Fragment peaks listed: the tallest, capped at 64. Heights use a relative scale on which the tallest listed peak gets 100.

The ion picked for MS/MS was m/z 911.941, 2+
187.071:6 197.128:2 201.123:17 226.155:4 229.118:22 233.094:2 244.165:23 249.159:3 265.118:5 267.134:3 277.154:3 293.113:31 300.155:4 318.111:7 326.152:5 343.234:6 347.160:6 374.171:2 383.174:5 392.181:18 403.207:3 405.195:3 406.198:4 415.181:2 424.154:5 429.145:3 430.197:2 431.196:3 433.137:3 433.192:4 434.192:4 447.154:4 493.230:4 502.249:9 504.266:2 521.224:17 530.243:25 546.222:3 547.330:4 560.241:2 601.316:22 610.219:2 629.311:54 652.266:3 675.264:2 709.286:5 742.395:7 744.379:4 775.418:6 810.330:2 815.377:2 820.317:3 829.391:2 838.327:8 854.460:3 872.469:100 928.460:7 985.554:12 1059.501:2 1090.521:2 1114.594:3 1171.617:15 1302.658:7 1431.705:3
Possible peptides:
1) DLYEMGEIPPMGFVPK [99%]
Modifications: none | Formula: C84H127N17O24S2 | Theoretical neutral mass: 1821.8681 Da | Intensity explained: 81% | Source protein: Crotonyl-CoA reductase (ccrA, Q5LXF6) | Residues whose order the peaks leave open: D1-L2, P10-F13, P15-K16
Explained peaks: 187.071 GE internal | 197.128 VP internal | 201.123 a_2 | 226.155 y_2-H2O | 229.118 b_2 | 244.165 y_2 | 249.159 LY-CO internal | 265.118 YE-CO internal | 277.154 LY internal | 293.113 YE internal | 300.155 GEI internal | 318.111 EMG internal | 326.152 PPM internal | 343.234 y_3 | 374.171 b_3-H2O | 383.174 PPMG internal | 392.181 b_3 | 406.198 LYE internal | 424.154 YEM internal | 431.196 MGEI internal | 433.192 PMGF internal | 447.154 EMGE internal | 493.230 a_4 | 521.224 b_4 | 530.243 PPMGF internal | 629.311 PPMGFV internal | 652.266 b_5 | 709.286 b_6 | 775.418 y_7 | 810.330 a_7 | 820.317 b_7-H2O | 838.327 b_7 | 872.469 y_8 | 985.554 y_9 | 1114.594 y_10 | 1171.617 y_11 | 1302.658 y_12 | 1431.705 y_13

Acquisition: Organisms in this study: Alteromonas macleodii and Ruegeria pomeroyi DSS-3. The sample: strain: DSS-3; material: cells; medium: acetate. Proteolysis was carried out with trypsin. The experiment used Orbitrap Fusion as its mass spectrometer.